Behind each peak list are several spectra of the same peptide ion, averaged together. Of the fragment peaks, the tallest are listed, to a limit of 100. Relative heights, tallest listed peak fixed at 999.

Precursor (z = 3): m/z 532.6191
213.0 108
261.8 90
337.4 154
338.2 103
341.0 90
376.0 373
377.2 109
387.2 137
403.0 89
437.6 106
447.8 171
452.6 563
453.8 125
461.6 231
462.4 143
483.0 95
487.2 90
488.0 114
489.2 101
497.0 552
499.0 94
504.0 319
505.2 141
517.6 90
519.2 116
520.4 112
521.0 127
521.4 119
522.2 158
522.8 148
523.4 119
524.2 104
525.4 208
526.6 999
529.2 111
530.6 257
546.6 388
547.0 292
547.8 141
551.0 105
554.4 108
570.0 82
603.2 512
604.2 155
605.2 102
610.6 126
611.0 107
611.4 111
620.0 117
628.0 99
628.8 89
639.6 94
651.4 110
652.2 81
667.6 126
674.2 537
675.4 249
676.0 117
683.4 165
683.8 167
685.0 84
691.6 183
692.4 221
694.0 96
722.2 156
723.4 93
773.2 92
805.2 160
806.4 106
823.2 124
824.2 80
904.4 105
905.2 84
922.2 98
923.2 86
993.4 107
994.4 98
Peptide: VIQYFATVAVQGGDK
Certainty: near certain
Runners-up: none
PTMs: none
Formula: C73H114N18O22
Monoisotopic mass: 1594.8355 Da
Bonds covered: 8 of 14
Ions assigned: b2 = 213.0; b3 = 341.0; y4 = 376.0; y8^2 = 387.2; y9^2 = 437.6; b8-H2O^2 = 452.6; b8^2 = 461.6; b9^2 = 497.0; y5 = 504.0; precursor-H2O^3 = 526.6; y11^2 or b10^2 = 546.6; y6 = 603.2; y6 M+1 = 604.2; y7 = 674.2; y13^2 = 692.4; b6 = 722.2; y8 = 773.2; b7 = 823.2; b7 M+1 = 824.2; b9 = 993.4

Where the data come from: The biological material was derived from Danio rerio. Fragmentation | CID. Expect fragment mass errors of up to 0.5 m/z.